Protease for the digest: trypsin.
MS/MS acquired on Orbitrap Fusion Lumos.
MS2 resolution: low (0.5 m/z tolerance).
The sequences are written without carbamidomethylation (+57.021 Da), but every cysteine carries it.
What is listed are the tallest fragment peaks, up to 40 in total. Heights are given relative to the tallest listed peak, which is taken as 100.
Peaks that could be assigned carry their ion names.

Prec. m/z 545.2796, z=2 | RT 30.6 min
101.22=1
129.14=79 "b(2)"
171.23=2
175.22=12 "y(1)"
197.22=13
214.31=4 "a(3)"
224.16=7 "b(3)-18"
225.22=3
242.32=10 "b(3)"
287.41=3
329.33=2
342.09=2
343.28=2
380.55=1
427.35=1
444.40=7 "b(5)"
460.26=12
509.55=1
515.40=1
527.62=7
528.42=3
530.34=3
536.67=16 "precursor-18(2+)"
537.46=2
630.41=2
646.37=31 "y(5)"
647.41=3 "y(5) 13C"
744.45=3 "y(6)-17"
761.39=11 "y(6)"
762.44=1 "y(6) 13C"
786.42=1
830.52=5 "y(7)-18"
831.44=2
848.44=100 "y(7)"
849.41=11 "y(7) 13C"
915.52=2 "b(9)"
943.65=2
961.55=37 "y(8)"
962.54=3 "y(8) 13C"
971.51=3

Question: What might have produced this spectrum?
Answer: AGISDEQITR
Confidence: very high

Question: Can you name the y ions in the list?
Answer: y1, y5, y6, y7 and y8.